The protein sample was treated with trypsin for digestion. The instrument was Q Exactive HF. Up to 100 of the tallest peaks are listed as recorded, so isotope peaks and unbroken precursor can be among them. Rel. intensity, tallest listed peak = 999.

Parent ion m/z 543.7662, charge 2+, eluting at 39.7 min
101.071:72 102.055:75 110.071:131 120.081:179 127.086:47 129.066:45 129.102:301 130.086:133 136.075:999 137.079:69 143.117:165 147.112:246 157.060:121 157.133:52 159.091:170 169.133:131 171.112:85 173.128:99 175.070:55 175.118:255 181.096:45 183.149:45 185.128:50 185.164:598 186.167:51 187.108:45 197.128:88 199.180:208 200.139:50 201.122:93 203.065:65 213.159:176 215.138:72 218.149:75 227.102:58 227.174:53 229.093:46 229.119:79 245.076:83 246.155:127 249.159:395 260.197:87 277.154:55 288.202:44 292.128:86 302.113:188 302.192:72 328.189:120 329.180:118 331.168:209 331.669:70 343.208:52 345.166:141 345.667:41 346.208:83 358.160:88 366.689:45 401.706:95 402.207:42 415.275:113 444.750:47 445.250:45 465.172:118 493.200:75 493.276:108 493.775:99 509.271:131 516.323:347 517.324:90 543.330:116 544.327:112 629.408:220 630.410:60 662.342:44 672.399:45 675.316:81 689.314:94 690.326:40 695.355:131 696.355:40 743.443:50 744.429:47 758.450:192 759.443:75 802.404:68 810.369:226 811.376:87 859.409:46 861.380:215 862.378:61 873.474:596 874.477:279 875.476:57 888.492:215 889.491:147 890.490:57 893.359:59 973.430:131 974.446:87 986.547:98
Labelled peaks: 147.112 = y1, 218.149 = y2, 346.208 = y3, 509.271 = y4, 695.355 = y5, 810.369 = y6, 973.430 = y7, 277.154 = b2, 129.102 = y1-18, 130.086 = y1-17, 200.139 = y2-18, 201.122 = y2-17, 329.180 = y3-17, 249.159 = a2, 465.172 = int YDW, 101.071 = immonium Q, 136.075 = immonium Y, 159.091 = immonium W, 137.079 = immonium Y M+1, 696.355 = y5 M+1, 811.376 = y6 M+1
Peptide call: IYDWYQAK
Estimated confidence: almost certain
Error: -0.3 ppm
Matched intensity: 30%
Bond coverage: 7 of 7
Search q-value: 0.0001
Measured neutral mass: 1085.518 Da